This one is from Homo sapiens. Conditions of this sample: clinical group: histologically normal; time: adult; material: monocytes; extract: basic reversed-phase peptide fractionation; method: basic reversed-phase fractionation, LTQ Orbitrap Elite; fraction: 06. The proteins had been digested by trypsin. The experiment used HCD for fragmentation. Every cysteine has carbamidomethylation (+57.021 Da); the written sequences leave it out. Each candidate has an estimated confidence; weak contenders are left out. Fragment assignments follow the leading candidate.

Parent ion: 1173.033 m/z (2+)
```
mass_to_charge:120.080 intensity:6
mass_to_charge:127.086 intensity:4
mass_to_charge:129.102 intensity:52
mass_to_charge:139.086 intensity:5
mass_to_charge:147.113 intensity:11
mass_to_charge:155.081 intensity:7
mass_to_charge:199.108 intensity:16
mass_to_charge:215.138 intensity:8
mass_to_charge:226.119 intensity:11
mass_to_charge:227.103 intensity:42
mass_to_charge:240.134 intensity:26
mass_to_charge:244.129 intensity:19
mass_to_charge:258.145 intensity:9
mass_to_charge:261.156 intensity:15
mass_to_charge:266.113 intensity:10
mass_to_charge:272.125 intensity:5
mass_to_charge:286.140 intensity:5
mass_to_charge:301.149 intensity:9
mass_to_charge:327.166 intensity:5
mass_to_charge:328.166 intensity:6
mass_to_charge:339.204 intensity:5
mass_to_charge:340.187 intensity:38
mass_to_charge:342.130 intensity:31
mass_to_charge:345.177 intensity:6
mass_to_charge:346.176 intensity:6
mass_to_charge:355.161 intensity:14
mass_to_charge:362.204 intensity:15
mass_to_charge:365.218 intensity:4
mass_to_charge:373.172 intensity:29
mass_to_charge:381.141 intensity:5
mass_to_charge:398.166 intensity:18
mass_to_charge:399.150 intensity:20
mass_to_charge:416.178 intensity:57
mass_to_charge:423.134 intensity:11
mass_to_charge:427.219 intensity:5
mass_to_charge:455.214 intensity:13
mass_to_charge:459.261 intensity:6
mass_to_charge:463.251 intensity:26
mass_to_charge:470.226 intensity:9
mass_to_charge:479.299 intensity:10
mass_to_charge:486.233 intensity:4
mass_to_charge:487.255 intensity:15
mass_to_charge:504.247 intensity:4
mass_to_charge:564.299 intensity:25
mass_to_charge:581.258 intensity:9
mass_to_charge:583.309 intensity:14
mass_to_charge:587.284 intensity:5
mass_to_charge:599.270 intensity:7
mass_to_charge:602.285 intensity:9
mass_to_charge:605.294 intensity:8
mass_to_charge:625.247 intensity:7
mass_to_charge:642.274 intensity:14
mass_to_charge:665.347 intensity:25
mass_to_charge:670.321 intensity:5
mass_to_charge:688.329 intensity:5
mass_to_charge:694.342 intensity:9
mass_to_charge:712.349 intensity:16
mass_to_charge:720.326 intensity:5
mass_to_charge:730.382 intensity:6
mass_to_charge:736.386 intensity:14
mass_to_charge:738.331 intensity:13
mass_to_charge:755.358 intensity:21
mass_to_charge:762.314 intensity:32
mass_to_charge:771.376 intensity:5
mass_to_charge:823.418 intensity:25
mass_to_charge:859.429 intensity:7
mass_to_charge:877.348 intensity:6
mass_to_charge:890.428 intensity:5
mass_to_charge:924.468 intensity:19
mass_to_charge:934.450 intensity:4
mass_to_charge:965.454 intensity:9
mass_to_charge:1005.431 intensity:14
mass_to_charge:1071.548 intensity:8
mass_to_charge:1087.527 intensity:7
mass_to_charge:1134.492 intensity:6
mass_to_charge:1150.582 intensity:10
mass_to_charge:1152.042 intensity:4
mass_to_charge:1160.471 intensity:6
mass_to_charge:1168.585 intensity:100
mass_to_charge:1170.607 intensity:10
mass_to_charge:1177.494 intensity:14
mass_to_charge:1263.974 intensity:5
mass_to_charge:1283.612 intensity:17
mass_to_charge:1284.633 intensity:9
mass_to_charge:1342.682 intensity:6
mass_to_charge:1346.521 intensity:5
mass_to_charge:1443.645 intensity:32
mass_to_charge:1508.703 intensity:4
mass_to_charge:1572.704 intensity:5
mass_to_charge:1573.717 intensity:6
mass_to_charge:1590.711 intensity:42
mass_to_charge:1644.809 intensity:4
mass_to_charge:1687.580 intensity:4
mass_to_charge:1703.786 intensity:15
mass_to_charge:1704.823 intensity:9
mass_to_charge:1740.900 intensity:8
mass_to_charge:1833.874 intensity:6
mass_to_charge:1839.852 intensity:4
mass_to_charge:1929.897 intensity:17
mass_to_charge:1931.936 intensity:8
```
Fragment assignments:
* 1168.585 = y11
* 416.178 = b3
* 129.102 = y1-H2O
* 1590.711 = y14
* 227.103 = int PE
* 340.187 = int PEI
* 762.314 = int PEIFCD
* 1443.645 = y13
* 342.130 = int DPE
* 463.251 = y4
* 665.347 = y6
* 823.418 = y8
* 564.299 = y5
* 755.358 = b6
* 399.150 = b3-NH3
* 924.468 = y9
* 244.129 = y2-NH3
* 398.166 = b3-H2O
* 1283.612 = y12
* 1929.897 = y17
* 199.108 = int PE-CO
* 261.156 = y2
* 362.204 = y3
* 487.255 = int PEIF
* 1703.786 = y15
* 1177.494 = b9
* 736.386 = y7
* 642.274 = b5
* 455.214 = int DPEI
* 738.331 = b6-NH3
* 423.134 = int FCD
* 147.113 = y1
* 1150.582 = y11-H2O
* 470.226 = int KDPE
* 301.149 = b2
* 965.454 = y17²⁺
* 605.294 = int PFTSAT
* 625.247 = b5-NH3
* 346.176 = int PFT
* 1573.717 = y14-H2O iso1
* 120.080 = F immonium
* 328.166 = int PFT-H2O
* 345.177 = y3-NH3
* 1572.704 = y14-H2O
* 504.247 = int PFTSA
Top candidate: (carb)-EKDPEIFCDPFTSATTTTNK (confidence 99%)
Modified residues: carbamylation on the N-terminus
Formula: C100H153N25O38S
Calculated monoisotopic mass: 2344.0529 Da
Explained intensity: 69%
Bond coverage: 16 of 19
Protein's organism: Homo sapiens
Measured neutral mass: 2344.051 Da